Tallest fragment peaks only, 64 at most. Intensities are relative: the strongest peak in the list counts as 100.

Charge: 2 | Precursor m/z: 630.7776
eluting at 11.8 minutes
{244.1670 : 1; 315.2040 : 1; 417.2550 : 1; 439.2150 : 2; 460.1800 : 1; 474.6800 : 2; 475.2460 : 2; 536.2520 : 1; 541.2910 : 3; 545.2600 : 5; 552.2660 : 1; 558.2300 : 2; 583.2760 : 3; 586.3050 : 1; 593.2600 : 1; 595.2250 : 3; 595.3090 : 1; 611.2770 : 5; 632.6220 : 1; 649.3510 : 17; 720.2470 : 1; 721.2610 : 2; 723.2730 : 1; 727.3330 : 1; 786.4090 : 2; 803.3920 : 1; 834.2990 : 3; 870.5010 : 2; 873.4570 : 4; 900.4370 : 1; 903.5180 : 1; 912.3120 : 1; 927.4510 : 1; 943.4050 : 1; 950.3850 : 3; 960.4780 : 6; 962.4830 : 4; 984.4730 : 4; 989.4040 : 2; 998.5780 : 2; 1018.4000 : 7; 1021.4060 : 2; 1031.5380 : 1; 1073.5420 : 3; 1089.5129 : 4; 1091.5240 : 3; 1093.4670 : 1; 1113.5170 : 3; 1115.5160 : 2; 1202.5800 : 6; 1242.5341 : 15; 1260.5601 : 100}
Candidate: APAAVEQPEAPK and an iron(III) ion in place of three protons (+52.911 Da), position not fixed by the fragments [30%] or anything else [70%]
Precursor neutral mass: 1259.541 Da
Fragment matches:
{244.1670 : 1 y2; 315.2040 : 1 y3; 417.2550 : 1 none; 439.2150 : 2 none; 460.1800 : 1 none; 474.6800 : 2 none; 475.2460 : 2 none; 536.2520 : 1 none; 541.2910 : 3 y5; 545.2600 : 5 none; 552.2660 : 1 none; 558.2300 : 2 none; 583.2760 : 3 none; 586.3050 : 1 none; 593.2600 : 1 none; 595.2250 : 3 none; 595.3090 : 1 none; 611.2770 : 5 none; 632.6220 : 1 none; 649.3510 : 17 none; 720.2470 : 1 b7; 721.2610 : 2 none; 723.2730 : 1 none; 727.3330 : 1 none; 786.4090 : 2 none; 803.3920 : 1 none; 834.2990 : 3 y7-NH3; 870.5010 : 2 none; 873.4570 : 4 none; 900.4370 : 1 none; 903.5180 : 1 none; 912.3120 : 1 none; 927.4510 : 1 none; 943.4050 : 1 none; 950.3850 : 3 y8; 960.4780 : 6 none; 962.4830 : 4 none; 984.4730 : 4 none; 989.4040 : 2 none; 998.5780 : 2 none; 1018.4000 : 7 none; 1021.4060 : 2 y9; 1031.5380 : 1 none; 1073.5420 : 3 none; 1089.5129 : 4 none; 1091.5240 : 3 none; 1093.4670 : 1 none; 1113.5170 : 3 none; 1115.5160 : 2 none; 1202.5800 : 6 none; 1242.5341 : 15 none; 1260.5601 : 100 none}

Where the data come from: Organism of origin: Periconia digitata. Mycelium ground in liquid nitrogen, sequential Tris/NaCl/urea/guanidine extraction, reduction, alkylation, trypsin digestion, C18 cleanup; nanoUHPLC timsTOF Pro PASEF DDA, Aurora C18 column, 57 min gradient. The sample: strain: Y3 (CNCM I-4278); material: mycelium. Digestion enzyme: trypsin. Run on timsTOF Pro.